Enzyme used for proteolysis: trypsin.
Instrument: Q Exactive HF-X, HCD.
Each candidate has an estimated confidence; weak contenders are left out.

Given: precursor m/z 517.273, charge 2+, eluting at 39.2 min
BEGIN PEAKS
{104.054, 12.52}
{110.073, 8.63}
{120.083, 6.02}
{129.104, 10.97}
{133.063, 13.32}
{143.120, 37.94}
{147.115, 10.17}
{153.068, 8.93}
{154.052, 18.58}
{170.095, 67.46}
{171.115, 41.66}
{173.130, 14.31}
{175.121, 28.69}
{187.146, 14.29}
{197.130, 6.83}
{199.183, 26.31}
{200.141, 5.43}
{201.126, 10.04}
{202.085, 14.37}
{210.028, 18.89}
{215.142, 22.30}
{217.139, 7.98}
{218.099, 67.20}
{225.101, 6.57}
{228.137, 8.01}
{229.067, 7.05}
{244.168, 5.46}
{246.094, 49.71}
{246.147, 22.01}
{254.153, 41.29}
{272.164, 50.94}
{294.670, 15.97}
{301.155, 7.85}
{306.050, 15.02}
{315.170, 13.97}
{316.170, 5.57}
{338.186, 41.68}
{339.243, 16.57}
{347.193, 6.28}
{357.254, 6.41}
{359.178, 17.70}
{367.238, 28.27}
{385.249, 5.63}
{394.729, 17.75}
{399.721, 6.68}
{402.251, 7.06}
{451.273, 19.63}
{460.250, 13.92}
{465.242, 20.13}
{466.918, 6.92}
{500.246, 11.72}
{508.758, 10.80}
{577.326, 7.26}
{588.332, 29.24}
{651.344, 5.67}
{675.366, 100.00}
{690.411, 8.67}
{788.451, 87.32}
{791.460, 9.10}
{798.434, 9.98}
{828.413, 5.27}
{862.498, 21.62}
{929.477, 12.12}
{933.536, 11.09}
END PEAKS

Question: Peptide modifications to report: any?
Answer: The answer is no.

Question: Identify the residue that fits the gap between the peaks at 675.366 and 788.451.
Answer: Gap of 113.085 observed, consistent with residue mass 113.084 for leucine or isoleucine (L/I).

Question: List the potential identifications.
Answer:
#1 NMLSHIYR, firm

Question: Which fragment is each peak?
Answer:
| m/z | ion |
|---|---|
| 175.121 | y1+ |
| 338.186 | y2+ |
| 451.273 | y3+ |
| 588.332 | y4+ |
| 294.670 | y4++ |
| 675.366 | y5+ |
| 788.451 | y6+ |
| 394.729 | y6++ |
| 460.250 | y7++ |
| 246.094 | b2+ |
| 359.178 | b3+ |
| 229.067 | b2-NH3+ |
| 218.099 | a2+ |
| 508.758 | parent-NH3++ |
| 173.130 | internal-LS-CO |
| 201.126 | internal-LS |
| 225.101 | internal-SH |
| 104.054 | imm(M) |
| 110.073 | imm(H) |
Looks chimeric with: VAATLETTVK/2 at m/z 516.81, with y1+ 147.115, b2+ 171.115, y5+ 577.326, y6+ 690.411, y7+ 791.460, y8+ 862.498, y9+ 933.536